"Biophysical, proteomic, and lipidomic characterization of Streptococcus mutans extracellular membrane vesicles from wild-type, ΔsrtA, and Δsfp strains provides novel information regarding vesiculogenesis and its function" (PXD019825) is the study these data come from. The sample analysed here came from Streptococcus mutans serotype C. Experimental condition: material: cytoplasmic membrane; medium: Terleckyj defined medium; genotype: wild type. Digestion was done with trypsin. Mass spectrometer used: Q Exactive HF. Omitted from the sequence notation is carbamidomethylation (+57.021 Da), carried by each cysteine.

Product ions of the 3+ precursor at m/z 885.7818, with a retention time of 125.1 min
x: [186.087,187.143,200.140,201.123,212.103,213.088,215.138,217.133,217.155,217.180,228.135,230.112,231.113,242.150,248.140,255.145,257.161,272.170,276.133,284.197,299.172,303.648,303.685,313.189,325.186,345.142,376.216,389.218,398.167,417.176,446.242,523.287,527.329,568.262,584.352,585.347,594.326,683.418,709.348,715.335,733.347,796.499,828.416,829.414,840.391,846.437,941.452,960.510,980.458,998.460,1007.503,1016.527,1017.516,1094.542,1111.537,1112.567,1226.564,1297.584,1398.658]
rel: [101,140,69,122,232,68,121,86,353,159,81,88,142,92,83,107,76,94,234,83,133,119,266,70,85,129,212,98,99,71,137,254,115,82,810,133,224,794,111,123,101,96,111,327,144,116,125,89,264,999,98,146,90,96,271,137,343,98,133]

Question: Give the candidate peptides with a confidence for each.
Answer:
- QFLSEQLLGLQTADIGTMDAFTQK	0.99

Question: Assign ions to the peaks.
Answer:
ion	m/z
internal-LS	201.123
internal-QT-H2O	212.103
internal-QT	230.112
internal-QL	242.150
a2	248.140
y2-H2O	257.161
b2	276.133
internal-LLG	284.197
internal-GLQ	299.172
internal-SEQ	345.142
y3	376.216
b3	389.218
y4	523.287
y5	594.326
y6	709.348
b6-H2O	715.335
b6	733.347
b7-H2O	828.416
b7-NH3	829.414
y7	840.391
b7	846.437
y8	941.452
y9-H2O	980.458
y9	998.460
b9	1016.527
y19-NH3^2	1017.516
y10	1111.537
y11	1226.564
y12	1297.584
y13	1398.658

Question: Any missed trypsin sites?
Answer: Zero.